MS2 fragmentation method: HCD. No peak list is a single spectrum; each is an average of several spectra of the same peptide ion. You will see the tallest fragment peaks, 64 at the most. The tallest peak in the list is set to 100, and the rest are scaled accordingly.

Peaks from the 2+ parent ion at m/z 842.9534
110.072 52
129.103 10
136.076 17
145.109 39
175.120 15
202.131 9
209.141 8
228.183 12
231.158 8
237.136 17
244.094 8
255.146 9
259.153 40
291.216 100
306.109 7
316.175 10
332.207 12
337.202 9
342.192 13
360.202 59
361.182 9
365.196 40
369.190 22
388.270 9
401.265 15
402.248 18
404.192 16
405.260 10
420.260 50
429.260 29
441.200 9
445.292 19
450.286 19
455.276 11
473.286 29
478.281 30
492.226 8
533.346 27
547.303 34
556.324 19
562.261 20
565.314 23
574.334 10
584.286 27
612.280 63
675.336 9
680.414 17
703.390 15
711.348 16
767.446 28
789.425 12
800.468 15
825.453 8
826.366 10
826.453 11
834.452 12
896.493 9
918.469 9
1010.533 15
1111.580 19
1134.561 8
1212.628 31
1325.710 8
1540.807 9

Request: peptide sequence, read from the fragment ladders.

With a charge of 2+, the precursor at m/z 842.9534 amounts to 1683.892 Da as a neutral molecule.

y-ion series, C-terminus onward, starting at 19.018 (water plus a proton):
y1 291.216: +272.198 = K(+144.10)
y2 420.260: +129.044 = E
y3 533.346: +113.086 = L/I
y4 680.414: +147.068 = F
y5 767.446: +87.032 = S
y6 896.493: +129.047 = E
y7 1010.533: +114.040 = N
y8 1111.580: +101.047 = T
y9 1212.628: +101.048 = T
y10 1325.710: +113.082 = L/I
MH+ - last y ion: 359.19 = a gap, perhaps N + T, or Q + S, after taking off the terminal +144.10

b ladder (N-terminus first), start = proton (1.007):
b1 259.153: +258.146 = N with the terminal +144.10
b2 360.202: +101.049 = T
b3 473.286: +113.084 = L/I
b4 574.334: +101.048 = T
b6 789.425: +215.091 = a gap, perhaps N + T, or Q + S
b7 918.469: +129.044 = E

The peptide that matches is (+144.10)-NTITTNESFIEK(+144.10), with a calculated mass of 1683.892 Da. These steps cannot tell L from I.

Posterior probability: 0.99
Peak annotations: 145.109 = tag ion, 231.158 = a1, 244.094 = int(NE), 259.153 = b1, 291.216 = y1, 332.207 = a2, 342.192 = b2-H2O, 360.202 = b2, 402.248 = y2-H2O, 420.260 = y2, 445.292 = a3, 455.276 = b3-H2O, 473.286 = b3, 533.346 = y3, 556.324 = b4-H2O, 574.334 = b4, 680.414 = y4, 767.446 = y5, 789.425 = b6, 834.452 = p-NH3^2, 896.493 = y6, 918.469 = b7, 1010.533 = y7, 1111.580 = y8, 1134.561 = b9-H2O, 1212.628 = y9, 1325.710 = y10